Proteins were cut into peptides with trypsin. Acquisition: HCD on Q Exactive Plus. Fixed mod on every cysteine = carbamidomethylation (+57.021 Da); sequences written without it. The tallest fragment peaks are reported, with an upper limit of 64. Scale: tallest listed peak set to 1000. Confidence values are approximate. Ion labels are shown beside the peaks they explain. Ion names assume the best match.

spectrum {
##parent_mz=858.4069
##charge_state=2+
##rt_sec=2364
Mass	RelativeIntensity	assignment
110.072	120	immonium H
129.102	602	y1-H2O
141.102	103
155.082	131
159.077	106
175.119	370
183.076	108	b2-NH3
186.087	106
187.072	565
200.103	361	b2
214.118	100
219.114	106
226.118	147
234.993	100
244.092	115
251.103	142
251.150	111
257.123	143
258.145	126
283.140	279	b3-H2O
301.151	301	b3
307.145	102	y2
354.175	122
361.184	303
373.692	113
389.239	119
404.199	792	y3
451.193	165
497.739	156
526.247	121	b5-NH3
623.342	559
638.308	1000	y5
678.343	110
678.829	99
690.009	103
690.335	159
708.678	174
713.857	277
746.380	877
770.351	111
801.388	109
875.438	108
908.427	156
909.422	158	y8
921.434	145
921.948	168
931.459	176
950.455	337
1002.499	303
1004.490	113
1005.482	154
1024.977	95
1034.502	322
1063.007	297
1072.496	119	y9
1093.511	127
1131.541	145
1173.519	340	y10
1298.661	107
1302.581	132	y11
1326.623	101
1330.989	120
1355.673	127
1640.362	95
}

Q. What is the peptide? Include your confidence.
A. AQTLETYGVDPHPCK
Certainty: 99%
Other possibilities: nothing close

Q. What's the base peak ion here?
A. Ion: y5. m/z: 638.308. Corresponds to the last 5 residues (PHPCK), charge 1+.

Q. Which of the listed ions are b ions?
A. b2 and b3.

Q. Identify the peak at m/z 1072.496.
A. m/z 1072.496 is y9: the last 9 residues (YGVDPHPCK), charge 1+.